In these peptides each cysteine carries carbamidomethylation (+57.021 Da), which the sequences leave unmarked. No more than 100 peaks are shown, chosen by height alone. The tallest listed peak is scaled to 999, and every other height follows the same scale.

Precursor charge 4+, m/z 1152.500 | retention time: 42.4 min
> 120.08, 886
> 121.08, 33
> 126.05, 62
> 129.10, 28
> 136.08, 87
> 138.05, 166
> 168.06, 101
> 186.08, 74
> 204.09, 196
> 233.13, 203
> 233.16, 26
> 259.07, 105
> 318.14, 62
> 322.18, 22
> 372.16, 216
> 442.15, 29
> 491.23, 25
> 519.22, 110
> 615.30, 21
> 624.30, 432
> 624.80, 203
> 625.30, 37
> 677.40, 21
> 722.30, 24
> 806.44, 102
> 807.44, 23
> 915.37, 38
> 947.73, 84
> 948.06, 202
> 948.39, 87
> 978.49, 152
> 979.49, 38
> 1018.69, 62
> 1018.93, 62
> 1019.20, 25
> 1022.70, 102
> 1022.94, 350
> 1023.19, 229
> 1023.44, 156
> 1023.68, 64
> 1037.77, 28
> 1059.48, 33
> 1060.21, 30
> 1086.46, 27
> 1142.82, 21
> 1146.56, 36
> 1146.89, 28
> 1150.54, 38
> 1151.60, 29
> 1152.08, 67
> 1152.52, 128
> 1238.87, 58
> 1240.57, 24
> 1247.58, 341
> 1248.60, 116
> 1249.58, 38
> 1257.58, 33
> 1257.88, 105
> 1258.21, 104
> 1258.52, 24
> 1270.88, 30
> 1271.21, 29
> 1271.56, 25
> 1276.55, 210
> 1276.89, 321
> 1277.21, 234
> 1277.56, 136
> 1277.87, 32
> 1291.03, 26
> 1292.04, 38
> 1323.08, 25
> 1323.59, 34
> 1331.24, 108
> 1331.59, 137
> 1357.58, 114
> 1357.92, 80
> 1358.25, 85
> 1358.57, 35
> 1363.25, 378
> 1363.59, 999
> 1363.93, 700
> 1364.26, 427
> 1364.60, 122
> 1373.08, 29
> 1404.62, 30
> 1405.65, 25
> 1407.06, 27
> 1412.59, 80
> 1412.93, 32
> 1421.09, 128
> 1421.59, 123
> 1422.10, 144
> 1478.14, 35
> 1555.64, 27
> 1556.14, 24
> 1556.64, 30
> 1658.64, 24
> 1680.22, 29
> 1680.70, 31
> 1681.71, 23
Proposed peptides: {"CVLFPYGGCQGNGNKFYSEKECREYCGVPGDGDEELLRF": "90%"}
Modified residues: only the fixed ones; Elemental formula: C199H292N54O65S4; Explained intensity: 53%; Source protein: Protein AMBP (AMBP, P02760); Residues: 312-350; Taxon: Homo sapiens; Precursor neutral mass: 4605.971 Da
Fragment matches: 1363.59 y35³⁺ M+1, 120.08 imm F, 1363.93 y35³⁺ M+2, 624.30 y11²⁺, 1364.26 y35³⁺ M+3, 1363.25 y35³⁺, 1247.58 y11, 1276.89 y33³⁺ M+1, 1277.21 y33³⁺ M+2, 1276.55 y33³⁺, 624.80 y11²⁺ M+1, 978.49 y8, 1277.56 y33³⁺ M+3, 806.44 y6, 136.08 imm Y, 318.14 int. PYG, 1150.54 y10, 979.49 y8 M+1, 1478.14 y24²⁺, 1323.59 y22²⁺ M+1, 121.08 imm F M+1, 1404.62 y23²⁺, 1086.46 y18²⁺, 1323.08 y22²⁺, 807.44 y6 M+1, 322.18 y2, 615.30 y11-H2O²⁺, 677.40 y5

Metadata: The sample material stems from Homo sapiens. The study characterises the normal human urinary proteome and endogenous peptidome as a reference for biomarker discovery. Urine from six healthy individuals was separated by ultrafiltration into a protein fraction and an endogenous peptide fraction, which were each fractionated and analysed by LC-MS/MS in duplicate injections. Urine ultrafiltration separating proteins (retentate, digested) from endogenous peptides (filtrate); each fractionated into pooled fractions (3-5, 6, 7-9); LC-MS/MS on Q Exactive, duplicate injections. Conditions of this sample: material: urine; clinical group: healthy; extract: protein fraction (ultrafiltration retentate, digested); fraction: fraction 7-9; method: LC-MS/MS, Q Exactive. The peptide ions were fragmented by HCD.